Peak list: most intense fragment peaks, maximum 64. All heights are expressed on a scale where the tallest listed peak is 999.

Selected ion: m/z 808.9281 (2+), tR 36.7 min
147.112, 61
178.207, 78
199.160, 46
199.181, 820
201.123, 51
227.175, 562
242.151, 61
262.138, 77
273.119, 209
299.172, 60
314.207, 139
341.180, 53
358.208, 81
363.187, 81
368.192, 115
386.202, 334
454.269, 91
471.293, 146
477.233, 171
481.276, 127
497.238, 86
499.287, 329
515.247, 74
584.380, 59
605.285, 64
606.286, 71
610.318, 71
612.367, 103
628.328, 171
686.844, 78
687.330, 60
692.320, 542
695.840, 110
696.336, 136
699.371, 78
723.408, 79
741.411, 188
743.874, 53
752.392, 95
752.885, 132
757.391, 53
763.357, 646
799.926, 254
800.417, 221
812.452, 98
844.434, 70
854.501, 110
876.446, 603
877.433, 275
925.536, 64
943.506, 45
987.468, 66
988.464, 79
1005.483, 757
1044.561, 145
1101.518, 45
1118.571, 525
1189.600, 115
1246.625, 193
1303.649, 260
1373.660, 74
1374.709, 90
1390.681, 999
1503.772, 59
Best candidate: ILSGGALELASQNTDK - 99%
Mods: none
Elemental formula: C68H117N19O26
Share of listed intensity explained: 80%
Residues whose order the peaks leave open: none
Fragment annotation: 147.11 = y1 | 199.18 = a2 | 201.12 = LS internal | 227.18 = b2 | 242.15 = GAL internal | 262.14 = y2 | 273.12 = SGGA internal | 299.17 = GGAL internal | 314.21 = b3 | 363.19 = y3 | 471.29 = a6 | 477.23 = y4 | 481.28 = b6-18 | 499.29 = b6 | 605.29 = y5 | 612.37 = b7 | 686.84 = y14-18^2 | 687.33 = y14-17^2 | 692.32 = y6 | 695.84 = y14^2 | 696.34 = y14^2 iso1 | 723.41 = b8-18 | 741.41 = b8 | 743.87 = y15-17^2 | 752.39 = y15^2 | 763.36 = y7 | 799.93 = prec-18^2 | 800.42 = prec-17^2 | 854.50 = b9 | 876.45 = y8 | 925.54 = b10 | 987.47 = y9-18 | 988.46 = y9-17 | 1005.48 = y9 | 1118.57 = y10 | 1189.60 = y11 | 1246.63 = y12 | 1303.65 = y13 | 1373.66 = y14-17 | 1390.68 = y14 | 1503.77 = y15

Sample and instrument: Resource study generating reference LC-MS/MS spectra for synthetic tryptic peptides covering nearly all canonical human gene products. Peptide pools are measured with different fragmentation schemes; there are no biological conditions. The sample: run type: standard. For these spectra the fragmentation method was HCD. Source: synthetic peptides.